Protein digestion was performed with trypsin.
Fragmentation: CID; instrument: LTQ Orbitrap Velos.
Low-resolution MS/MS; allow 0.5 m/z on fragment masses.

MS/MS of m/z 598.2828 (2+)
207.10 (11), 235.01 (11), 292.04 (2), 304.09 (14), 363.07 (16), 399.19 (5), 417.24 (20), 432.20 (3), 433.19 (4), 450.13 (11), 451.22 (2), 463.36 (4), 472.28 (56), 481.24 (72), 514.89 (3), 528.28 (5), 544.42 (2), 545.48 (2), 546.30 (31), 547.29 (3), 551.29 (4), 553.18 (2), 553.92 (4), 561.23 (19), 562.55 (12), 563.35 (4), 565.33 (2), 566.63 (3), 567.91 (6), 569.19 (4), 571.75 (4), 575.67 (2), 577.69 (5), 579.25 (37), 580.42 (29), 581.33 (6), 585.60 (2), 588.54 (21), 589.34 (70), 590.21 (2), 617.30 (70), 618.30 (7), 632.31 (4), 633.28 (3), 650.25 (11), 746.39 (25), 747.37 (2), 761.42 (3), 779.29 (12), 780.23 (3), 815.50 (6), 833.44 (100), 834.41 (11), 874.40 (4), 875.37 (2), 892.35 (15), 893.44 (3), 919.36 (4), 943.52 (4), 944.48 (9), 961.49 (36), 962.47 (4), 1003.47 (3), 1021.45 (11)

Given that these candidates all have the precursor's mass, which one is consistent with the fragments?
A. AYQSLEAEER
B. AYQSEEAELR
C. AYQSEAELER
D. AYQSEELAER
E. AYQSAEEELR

AYQSEAELER, candidate C.

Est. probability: 0.99
Fragment matches:
mz,ion
207.10,a2
235.01,b2
304.09,y2
363.07,b3
399.19,y3-H2O
417.24,y3
432.20,b4-H2O
433.19,b4-NH3
450.13,b4
451.22,b4 iso1
472.28,y8-H2O^2+
481.24,y8^2+
528.28,y4-H2O
546.30,y4
547.29,y4 iso1
561.23,b5-H2O
579.25,b5
589.34,prec-H2O^2+
617.30,y5
618.30,y5 iso1
632.31,b6-H2O
650.25,b6
746.39,y6
747.37,y6 iso1
779.29,b7
780.23,b7 iso1
833.44,y7
834.41,y7 iso1
874.40,b8-H2O
892.35,b8
893.44,b8 iso1
943.52,y8-H2O
944.48,y8-NH3
961.49,y8
962.47,y8 iso1
1003.47,b9-H2O
1021.45,b9